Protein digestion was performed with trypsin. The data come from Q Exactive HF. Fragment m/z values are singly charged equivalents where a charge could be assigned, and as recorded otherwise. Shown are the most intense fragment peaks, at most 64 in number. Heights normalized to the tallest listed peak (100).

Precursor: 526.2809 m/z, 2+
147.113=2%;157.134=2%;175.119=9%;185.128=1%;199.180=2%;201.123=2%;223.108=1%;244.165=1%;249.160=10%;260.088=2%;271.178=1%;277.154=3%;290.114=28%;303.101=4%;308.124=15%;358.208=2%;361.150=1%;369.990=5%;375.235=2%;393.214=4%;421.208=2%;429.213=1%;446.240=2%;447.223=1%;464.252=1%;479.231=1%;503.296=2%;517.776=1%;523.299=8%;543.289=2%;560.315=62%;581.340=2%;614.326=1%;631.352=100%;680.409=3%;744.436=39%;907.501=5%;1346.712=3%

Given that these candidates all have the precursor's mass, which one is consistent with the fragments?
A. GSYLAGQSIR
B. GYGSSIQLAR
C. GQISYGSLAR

A, i.e. GSYLAGQSIR. The counts of b and y ions that match are 9 for A, 1 for B and 2 for C.

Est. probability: 0.99
Peak assignments: 175.119 is y1, 375.235 is y3, 503.296 is y4, 560.315 is y5, 631.352 is y6, 744.436 is y7, 907.501 is y8, 308.124 is b3, 421.208 is b4, 271.178 is y2-17, 358.208 is y3-17, 543.289 is y5-17, 614.326 is y6-17, 290.114 is b3-18, 393.214 is a4, 157.134 is int. LA-28, 185.128 is int. LA, 201.123 is int. SI, 249.160 is int. YL-28, 277.154 is int. YL